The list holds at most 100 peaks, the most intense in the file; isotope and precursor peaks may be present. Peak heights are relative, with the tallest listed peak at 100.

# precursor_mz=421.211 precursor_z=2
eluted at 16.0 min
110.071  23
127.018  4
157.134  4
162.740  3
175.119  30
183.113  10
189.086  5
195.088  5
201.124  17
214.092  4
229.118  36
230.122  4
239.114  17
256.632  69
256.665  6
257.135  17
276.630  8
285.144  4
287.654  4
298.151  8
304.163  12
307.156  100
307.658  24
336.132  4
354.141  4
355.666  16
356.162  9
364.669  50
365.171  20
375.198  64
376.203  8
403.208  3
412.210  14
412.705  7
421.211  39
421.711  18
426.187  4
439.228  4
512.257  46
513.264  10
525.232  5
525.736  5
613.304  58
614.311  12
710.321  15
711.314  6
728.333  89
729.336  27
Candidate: IDTHAER 99%
Theoretical neutral mass: 840.4090 Da
Share of listed intensity explained: 89%
Backbone bonds with an ion: 6 of 6
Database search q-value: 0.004
From protein: CAHS15 (RvY_16825-1, A0A1D1W0X5)
Residues: 496-502
Taxon: Ramazzottius varieornatus
Peptide ends: one end was not made by the enzyme
Residues the ladder does not order: none
Ions assigned:
175.119	y1+
304.163	y2+
375.198	y3+
512.257	y4+
256.632	y4++
613.304	y5+
307.156	y5++
728.333	y6+
364.669	y6++
229.118	b2+
298.151	y5-H2O++
710.321	y6-H2O+
355.666	y6-H2O++
201.124	a2+
412.210	p-H2O++
421.211	p++
239.114	TH internal
336.132	DTH-H2O internal
354.141	DTH internal
110.071	imm H
230.122	b2+ isotope
257.135	y4++ isotope
307.658	y5++ isotope
365.171	y6++ isotope
376.203	y3+ isotope
421.711	p++ isotope
513.264	y4+ isotope
614.311	y5+ isotope
729.336	y6+ isotope

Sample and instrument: Species listed for the study: Ramazzottius varieornatus and Hypsibius exemplaris. Sample conditions: material: storage cells; treatment: starved 48 h. Proteolytic enzyme: trypsin. Acquired on Orbitrap Exploris 480 with HCD.